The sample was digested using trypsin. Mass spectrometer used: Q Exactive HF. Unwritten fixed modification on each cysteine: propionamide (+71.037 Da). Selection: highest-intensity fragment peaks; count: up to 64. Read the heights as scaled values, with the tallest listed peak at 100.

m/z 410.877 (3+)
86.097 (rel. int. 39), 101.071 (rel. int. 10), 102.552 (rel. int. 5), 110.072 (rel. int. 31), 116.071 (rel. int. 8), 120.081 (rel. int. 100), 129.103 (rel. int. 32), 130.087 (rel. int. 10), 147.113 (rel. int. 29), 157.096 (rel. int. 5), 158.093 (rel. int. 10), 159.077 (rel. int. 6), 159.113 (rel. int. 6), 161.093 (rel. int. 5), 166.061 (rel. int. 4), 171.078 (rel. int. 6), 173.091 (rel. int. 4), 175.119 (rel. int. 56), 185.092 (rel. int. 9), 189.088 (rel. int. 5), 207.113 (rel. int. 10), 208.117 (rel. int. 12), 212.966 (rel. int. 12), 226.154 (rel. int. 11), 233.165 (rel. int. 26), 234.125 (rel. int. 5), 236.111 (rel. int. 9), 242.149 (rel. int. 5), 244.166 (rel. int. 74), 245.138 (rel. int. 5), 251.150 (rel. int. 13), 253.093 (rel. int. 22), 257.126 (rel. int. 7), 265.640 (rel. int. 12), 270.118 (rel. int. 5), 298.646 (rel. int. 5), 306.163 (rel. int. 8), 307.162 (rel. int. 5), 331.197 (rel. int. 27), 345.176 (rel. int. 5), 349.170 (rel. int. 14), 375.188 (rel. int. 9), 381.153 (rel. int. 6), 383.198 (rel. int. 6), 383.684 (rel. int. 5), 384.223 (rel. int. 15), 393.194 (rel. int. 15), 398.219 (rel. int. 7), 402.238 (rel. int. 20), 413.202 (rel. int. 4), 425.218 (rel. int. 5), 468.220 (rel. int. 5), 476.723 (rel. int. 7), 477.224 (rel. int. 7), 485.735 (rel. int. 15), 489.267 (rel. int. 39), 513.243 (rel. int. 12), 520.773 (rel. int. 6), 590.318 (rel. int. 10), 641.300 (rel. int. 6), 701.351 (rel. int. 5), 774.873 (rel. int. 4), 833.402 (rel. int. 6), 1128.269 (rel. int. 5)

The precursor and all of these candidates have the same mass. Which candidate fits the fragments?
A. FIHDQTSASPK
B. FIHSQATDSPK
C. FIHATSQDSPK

Option A, FIHDQTSASPK. The counts of b and y ions that match are 13 for A, 8 for B and 7 for C.

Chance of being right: 0.90
Peak assignments: 147.113: y1 +K; 244.166: y2 +P; 331.197: y3 +S; 402.238: y4 +A; 489.267: y5 +S; 245.138: y5^2+; 590.318: y6 +T; 833.402: y8 +DQ; 485.735: y9^2+ +H; 398.219: b3 +FIH; 513.243: b4 +D; 257.126: b4^2+; 641.300: b5 +Q; 129.103: y1-H2O; 130.087: y1-NH3; 226.154: y2-H2O; 157.096: y3-H2O^2+; 384.223: y4-H2O; 701.351: y7-NH3; 476.723: y9-H2O^2+; 477.224: y9-NH3^2+; 233.165: a2; 159.077: int SA; 161.093: int TS-CO; 171.078: int TS-H2O; 185.092: int SP; 189.088: int TS; 251.150: int IH; 253.093: int HD; 381.153: int HDQ; 86.097: L/I immonium; 101.071: Q immonium; 110.072: H immonium; 120.081: F immonium